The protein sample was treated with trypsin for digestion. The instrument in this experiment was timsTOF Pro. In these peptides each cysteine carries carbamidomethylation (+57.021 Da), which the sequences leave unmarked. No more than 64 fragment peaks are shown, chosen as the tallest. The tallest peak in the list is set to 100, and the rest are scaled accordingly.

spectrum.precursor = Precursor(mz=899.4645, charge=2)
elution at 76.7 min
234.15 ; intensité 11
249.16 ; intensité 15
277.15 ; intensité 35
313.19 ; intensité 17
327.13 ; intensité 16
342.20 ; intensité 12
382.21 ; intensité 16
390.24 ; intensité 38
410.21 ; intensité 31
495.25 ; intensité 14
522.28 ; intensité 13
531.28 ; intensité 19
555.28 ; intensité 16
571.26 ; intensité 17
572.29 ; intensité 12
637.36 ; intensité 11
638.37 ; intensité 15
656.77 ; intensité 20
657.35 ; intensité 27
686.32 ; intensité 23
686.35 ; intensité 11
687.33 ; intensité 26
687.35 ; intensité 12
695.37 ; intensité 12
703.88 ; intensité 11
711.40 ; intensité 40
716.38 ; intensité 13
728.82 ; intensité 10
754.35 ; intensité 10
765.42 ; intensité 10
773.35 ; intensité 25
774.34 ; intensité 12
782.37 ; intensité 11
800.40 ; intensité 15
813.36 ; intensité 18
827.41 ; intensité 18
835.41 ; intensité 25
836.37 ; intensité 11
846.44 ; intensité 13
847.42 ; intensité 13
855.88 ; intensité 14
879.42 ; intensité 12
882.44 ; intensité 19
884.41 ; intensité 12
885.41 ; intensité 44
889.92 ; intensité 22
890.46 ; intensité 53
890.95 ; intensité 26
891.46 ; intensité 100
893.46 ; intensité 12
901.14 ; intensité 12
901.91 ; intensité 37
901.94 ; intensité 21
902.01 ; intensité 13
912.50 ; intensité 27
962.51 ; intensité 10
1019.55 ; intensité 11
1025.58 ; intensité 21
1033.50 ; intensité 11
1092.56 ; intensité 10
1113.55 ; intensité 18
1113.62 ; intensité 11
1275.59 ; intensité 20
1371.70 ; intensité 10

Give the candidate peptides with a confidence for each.
- KPSNPIQFLSNYFDK (99%)

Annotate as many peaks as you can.
313.19,b3+
410.21,b4-NH3+
637.36,b6+
686.32,y5+
686.35,y11++
695.37,b12++
765.42,b7+
773.35,y6+
835.41,y14++
890.46,prec-H2O++
890.95,prec-NH3++
912.50,b8+
1025.58,b9+
1033.50,y8+
1371.70,y11+